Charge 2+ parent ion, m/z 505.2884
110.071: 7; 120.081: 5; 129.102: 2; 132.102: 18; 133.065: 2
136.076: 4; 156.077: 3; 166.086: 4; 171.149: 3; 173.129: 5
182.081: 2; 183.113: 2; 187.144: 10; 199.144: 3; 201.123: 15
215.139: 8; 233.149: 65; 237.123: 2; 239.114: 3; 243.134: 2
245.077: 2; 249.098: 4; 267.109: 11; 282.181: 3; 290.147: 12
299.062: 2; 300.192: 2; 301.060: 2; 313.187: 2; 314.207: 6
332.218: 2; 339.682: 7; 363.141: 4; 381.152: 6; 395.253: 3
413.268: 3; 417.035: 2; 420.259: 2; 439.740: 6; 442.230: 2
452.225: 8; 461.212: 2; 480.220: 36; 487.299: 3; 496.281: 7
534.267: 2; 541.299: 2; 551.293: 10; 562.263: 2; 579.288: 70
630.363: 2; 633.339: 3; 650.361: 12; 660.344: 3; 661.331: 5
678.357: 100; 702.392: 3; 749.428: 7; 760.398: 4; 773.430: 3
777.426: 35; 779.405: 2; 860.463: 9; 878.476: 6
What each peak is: 132.10 is y1, 233.15 is y2, 332.22 is y3, 267.11 is b2, 381.15 is b3, 480.22 is b4, 579.29 is b5, 290.15 is b5^2+, 678.36 is b6, 339.68 is b6^2+, 777.43 is b7, 878.48 is b8, 439.74 is b8^2+, 215.14 is y2-H2O, 314.21 is y3-H2O, 249.10 is b2-H2O, 363.14 is b3-H2O, 562.26 is b5-NH3, 660.34 is b6-H2O, 661.33 is b6-NH3, 760.40 is b7-NH3, 860.46 is b8-H2O, 239.11 is a2, 452.23 is a4, 551.29 is a5, 650.36 is a6, 749.43 is a7, 496.28 is precursor-H2O^2+, 171.15 is int VV-CO, 173.13 is int VT-CO, 183.11 is int VT-H2O, 199.14 is int VV, 201.12 is int VT, 282.18 is int VVT-H2O, 300.19 is int VVT, 313.19 is int NVV, 442.23 is int ENVV, 110.07 is H immonium
Assignment: HENVVVVTI
Confidence: 99%
Monoisotopic mass: 1008.5604 Da
Precursor error: +1.8 ppm
Cleavages seen: 7 of 8
Neutral mass: 1008.562 Da
Order not shown by the fragments: H1-E2

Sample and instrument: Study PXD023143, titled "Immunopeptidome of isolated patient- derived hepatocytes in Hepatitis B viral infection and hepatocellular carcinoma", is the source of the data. The sample was sourced from Homo sapiens. Conditions of this sample: extract: HLA-I bound peptides (immunoprecipitation). Peptides analyzed as is, no protease digest. Mass spectrometer: Orbitrap Fusion Lumos. Fragmentation method: HCD.